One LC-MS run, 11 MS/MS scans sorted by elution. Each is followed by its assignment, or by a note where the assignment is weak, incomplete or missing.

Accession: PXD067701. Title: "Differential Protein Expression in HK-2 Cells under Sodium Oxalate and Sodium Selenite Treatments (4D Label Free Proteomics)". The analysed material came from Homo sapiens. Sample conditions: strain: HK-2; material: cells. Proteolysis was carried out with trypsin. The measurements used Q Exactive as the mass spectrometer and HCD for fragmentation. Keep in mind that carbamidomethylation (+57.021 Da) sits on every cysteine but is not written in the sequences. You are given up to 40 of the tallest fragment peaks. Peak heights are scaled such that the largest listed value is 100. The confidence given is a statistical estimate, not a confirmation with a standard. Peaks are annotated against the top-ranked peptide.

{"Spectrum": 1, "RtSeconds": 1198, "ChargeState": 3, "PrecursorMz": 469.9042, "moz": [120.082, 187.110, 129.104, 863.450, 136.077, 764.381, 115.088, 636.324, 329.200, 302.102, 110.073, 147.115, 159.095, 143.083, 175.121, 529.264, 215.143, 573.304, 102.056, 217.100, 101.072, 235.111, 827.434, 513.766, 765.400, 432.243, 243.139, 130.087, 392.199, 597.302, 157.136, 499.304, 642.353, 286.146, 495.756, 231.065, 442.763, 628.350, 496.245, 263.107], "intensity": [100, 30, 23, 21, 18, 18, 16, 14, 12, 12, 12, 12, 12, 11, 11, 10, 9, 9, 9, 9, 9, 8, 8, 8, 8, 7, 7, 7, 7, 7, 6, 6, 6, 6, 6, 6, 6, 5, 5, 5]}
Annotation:
y1: 175.121
y3: 329.200
y5: 499.304
y6: 628.350
y7: 765.400
y10++: 597.302
a2: 187.110
Q immonium: 101.072
E immonium: 102.056
H immonium: 110.073
W immonium: 159.095
Candidates: {"DVWQNHEAVPGR": 0.90}
Explained intensity: 24%; Measured neutral mass: 1406.691 Da

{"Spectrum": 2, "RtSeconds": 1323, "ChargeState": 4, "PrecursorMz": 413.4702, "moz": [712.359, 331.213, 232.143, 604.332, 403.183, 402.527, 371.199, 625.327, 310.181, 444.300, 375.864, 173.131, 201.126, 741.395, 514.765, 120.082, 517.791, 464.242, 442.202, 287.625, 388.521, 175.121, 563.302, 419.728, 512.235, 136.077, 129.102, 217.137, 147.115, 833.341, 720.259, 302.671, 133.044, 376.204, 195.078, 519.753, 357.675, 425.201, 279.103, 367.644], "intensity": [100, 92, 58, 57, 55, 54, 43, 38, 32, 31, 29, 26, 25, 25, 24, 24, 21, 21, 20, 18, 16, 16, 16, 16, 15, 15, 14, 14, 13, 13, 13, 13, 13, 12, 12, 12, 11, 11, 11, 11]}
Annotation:
y1: 175.121
y5++: 376.204
y6++: 419.728
y8++: 517.791
Candidates: {"TSALDEPVSHWRPR": 0.55}
Measured neutral mass: 1649.852 Da

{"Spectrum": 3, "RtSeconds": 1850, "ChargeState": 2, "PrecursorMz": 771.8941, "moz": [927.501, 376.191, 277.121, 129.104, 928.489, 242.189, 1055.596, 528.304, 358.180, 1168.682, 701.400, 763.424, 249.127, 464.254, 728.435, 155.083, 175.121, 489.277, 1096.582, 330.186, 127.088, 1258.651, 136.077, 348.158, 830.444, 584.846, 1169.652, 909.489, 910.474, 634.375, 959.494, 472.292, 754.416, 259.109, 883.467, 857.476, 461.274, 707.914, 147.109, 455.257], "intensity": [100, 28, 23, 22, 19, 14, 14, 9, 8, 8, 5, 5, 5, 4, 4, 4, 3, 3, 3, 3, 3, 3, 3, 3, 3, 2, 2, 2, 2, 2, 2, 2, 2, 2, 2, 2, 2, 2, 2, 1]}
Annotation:
y8: 959.494
b3: 348.158
y1-H2O: 129.104
Y immonium: 136.077
Candidates: {"SPYVHYLNTFSSK": 0.45}
Measured neutral mass: 1541.774 Da

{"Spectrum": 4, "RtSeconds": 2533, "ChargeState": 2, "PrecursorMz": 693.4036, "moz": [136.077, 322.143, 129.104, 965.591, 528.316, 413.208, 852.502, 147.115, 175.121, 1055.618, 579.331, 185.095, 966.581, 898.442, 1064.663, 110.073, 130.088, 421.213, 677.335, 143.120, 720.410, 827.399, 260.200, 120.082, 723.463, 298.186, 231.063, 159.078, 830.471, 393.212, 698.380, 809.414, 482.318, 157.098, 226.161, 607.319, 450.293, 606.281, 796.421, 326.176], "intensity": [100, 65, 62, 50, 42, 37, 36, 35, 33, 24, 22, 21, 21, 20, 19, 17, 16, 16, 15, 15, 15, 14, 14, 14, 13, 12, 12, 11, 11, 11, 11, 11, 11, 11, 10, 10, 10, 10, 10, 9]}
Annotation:
y1: 147.115
y4: 482.318
y6: 723.463
y7: 852.502
y8: 965.591
y9: 1064.663
b2: 159.078
b3: 322.143
b4: 421.213
y1-H2O: 129.104
y1-NH3: 130.088
H immonium: 110.073
Y immonium: 136.077
Candidates: {"TGYVIELQHVVK": 0.99}
Explained intensity: 50%; Measured neutral mass: 1384.793 Da

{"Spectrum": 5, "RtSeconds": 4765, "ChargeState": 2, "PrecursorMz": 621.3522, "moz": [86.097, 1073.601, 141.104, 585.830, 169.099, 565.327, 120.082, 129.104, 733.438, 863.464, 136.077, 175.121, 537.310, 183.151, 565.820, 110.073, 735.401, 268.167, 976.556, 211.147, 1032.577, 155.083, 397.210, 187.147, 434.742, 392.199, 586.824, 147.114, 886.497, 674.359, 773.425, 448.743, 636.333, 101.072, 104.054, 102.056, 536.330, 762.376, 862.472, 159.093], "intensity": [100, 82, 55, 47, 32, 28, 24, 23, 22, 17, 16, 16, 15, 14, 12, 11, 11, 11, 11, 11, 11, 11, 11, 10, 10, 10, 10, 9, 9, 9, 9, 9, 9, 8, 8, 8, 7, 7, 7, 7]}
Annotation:
y1: 175.121
y4: 636.333
y5: 735.401
y6: 863.464
y7: 976.556
y8: 1073.601
y8++: 537.310
y9++: 585.830
b2: 169.099
a2: 141.104
int. PL-CO: 183.151
int. PL: 211.147
L/I immonium: 86.097
Q immonium: 101.072
F immonium: 120.082
W immonium: 159.093
Candidates: {"APPLQVQWFR": 0.99}
Explained intensity: 62%; Measured neutral mass: 1240.690 Da

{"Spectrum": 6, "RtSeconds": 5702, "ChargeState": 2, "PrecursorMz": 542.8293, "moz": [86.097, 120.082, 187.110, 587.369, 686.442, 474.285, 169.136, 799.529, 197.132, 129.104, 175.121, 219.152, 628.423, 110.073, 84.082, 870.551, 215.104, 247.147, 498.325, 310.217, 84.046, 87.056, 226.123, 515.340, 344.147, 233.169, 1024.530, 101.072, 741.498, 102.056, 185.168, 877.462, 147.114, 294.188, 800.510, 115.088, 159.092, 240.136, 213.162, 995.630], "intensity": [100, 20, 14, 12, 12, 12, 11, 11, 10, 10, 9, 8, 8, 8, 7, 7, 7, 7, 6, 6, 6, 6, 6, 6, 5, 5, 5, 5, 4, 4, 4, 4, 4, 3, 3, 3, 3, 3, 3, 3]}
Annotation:
y1: 175.121
y4: 515.340
y5: 628.423
y6: 741.498
y7: 870.551
b2: 215.104
b3: 344.147
a2: 187.110
E-H2O immonium: 84.046
L/I immonium: 86.097
N immonium: 87.056
E immonium: 102.056
Candidates: {"DVEILLNLR": 0.99}
Explained intensity: 48%; Measured neutral mass: 1083.644 Da

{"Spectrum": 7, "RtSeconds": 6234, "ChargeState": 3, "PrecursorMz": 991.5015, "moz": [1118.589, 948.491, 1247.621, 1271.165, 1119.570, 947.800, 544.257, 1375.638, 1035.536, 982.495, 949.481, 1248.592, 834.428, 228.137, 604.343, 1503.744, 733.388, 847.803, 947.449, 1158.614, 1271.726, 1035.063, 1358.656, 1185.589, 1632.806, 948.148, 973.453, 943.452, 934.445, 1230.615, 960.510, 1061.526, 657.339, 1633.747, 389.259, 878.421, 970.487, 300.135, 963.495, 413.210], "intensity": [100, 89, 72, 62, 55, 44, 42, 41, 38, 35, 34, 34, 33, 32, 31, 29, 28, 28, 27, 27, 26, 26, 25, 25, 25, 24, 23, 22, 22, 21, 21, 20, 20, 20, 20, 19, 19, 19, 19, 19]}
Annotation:
y5: 604.343
y6: 733.388
y7: 834.428
y8: 948.491
y10: 1118.589
y11: 1247.621
y13: 1503.744
y14: 1632.806
b2: 228.137
b4: 413.210
b5: 544.257
b6: 657.339
y11-NH3: 1230.615
y12-NH3: 1358.656
Candidates: {"INNAMIFSSYVVEQQEGLNTESQTLR selected as M+1": 0.90}
Explained intensity: 43%; Measured neutral mass: 2971.483 Da (M+1 peak)

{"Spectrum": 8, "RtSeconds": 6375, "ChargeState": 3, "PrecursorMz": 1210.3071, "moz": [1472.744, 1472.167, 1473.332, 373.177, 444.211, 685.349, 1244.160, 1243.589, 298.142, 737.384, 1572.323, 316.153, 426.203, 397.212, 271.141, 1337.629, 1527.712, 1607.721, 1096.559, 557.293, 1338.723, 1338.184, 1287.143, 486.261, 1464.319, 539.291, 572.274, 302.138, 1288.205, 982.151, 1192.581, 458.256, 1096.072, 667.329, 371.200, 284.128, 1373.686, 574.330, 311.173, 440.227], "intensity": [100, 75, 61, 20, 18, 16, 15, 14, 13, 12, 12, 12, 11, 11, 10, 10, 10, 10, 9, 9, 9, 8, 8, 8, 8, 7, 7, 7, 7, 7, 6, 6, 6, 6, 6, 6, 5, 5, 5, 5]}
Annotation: no assignments
Candidates: no peptide assigned
Measured neutral mass: 3627.899 Da

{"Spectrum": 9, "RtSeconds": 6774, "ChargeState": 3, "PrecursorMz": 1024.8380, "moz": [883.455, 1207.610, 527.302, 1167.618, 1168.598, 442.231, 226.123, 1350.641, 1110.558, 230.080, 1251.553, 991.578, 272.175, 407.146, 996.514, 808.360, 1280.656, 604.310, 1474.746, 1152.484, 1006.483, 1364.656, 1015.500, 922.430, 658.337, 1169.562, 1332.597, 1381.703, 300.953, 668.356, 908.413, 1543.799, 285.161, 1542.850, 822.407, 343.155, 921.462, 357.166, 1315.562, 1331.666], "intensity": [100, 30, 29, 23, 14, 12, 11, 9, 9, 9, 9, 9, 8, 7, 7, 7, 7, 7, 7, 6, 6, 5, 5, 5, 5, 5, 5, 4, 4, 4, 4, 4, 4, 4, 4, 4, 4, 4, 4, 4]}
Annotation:
y2: 272.175
y5: 527.302
y25++: 1364.656
b2: 230.080
b8: 808.360
b11: 1152.484
b12: 1251.553
b13: 1350.641
y14-NH3: 1543.799
y18-H2O++: 1015.500
b13-H2O: 1332.597
int. LGN: 285.161
Candidates: {"NDIGTSGYSQEVVCYTLGNIPQM[+15.9949]PSAPR selected as M+2": 0.45, "NDIGTSGYSQEVVCYTLGNIP[+15.9949]QMPSAPR selected as M+2": 0.20}
Localization is not certain.
Measured neutral mass: 3071.492 Da (M+2 peak)

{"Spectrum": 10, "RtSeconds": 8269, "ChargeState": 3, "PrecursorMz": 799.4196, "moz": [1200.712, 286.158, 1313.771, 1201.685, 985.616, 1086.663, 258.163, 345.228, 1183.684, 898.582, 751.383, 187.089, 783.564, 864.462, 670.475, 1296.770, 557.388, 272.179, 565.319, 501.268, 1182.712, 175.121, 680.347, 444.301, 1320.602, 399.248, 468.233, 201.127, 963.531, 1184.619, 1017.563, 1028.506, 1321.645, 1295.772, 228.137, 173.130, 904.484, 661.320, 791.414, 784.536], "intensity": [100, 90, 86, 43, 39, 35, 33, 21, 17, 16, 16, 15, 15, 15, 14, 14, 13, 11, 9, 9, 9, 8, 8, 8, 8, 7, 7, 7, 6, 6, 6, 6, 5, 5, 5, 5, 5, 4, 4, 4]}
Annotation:
y1: 175.121
y5: 565.319
y6: 680.347
y7: 751.383
y8: 864.462
y9: 963.531
b9: 1028.506
b11: 1320.602
Candidates: {"GLFQHICTAYELVLADGSFVR": 0.90}
Explained intensity: 10%; Measured neutral mass: 2395.237 Da

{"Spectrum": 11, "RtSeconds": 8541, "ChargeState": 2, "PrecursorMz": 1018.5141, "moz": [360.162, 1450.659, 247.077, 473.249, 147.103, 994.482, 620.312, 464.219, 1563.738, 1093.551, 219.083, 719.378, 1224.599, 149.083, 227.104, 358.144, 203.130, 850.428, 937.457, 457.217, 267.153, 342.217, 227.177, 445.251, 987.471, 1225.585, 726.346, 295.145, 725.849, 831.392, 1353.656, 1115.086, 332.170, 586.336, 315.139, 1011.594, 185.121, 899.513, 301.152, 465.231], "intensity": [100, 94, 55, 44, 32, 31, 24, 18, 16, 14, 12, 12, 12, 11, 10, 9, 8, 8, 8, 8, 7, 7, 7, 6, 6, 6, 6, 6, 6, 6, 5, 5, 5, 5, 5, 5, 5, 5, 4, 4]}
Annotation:
y3: 301.152
y4: 464.219
y6: 620.312
y7: 719.378
y8: 850.428
y9: 937.457
y10: 994.482
y11: 1093.551
y12: 1224.599
y14++: 725.849
b2: 247.077
b3: 360.162
b4: 473.249
b5: 586.336
a2: 219.083
a3: 332.170
a4: 445.251
int. PE: 227.104
int. II: 227.177
int. PEMV: 457.217
y14++ M+1: 726.346
Candidates: {"DMIILPEMVGSMVGVYN[-17.0265]GK": 0.75}
Measured neutral mass: 2035.014 Da